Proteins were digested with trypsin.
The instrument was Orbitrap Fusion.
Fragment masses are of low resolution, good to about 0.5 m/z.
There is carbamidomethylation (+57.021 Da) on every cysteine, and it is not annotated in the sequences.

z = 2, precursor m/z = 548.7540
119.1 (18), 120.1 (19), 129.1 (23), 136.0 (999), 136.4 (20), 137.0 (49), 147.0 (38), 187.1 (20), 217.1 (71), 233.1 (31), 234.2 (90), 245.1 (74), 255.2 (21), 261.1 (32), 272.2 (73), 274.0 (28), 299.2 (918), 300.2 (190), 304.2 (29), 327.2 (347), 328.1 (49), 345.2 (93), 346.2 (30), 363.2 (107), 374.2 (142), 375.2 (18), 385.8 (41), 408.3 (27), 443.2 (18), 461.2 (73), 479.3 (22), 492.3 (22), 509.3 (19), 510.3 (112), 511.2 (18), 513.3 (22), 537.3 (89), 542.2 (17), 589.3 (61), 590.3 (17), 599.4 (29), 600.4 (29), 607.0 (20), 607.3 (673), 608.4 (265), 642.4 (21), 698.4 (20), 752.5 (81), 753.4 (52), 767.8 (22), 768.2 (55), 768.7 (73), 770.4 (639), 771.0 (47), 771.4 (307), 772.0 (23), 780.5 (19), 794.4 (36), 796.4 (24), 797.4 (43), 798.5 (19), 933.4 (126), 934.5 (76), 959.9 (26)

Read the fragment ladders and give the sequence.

The precursor is at m/z 548.7540, its charge is 2+, and its neutral mass is 1095.493 Da.

Start at 19.018 (water plus a proton) and follow the y series from the C-terminus:
y1 147.0: +128.0 = K/Q
y2 234.2: +87.2 = S
y3 363.2: +129.0 = E
y4 510.3: +147.1 = F
y5 607.3: +97.0 = P
y6 770.4: +163.1 = Y
y7 933.4: +163.0 = Y
Subtract the last y ion from the whole peptide (MH+): 163.1 = Y

The peptide assignment is YYYPFESK, for which the calculated mass is 1095.491 Da. The ladders do not distinguish K from Q.

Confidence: 0.99
Assigned peaks: 147.0 y1, 234.2 y2, 363.2 y3, 510.3 y4, 607.3 y5, 304.2 y5^2, 770.4 y6, 385.8 y6^2, 933.4 y7, 327.2 b2, 129.1 y1-18, 217.1 y2-17, 345.2 y3-18, 492.3 y4-18, 589.3 y5-18, 752.5 y6-18, 299.2 a2, 120.1 F immonium, 511.2 y4 iso1, 608.4 y5 iso1, 934.5 y7 iso1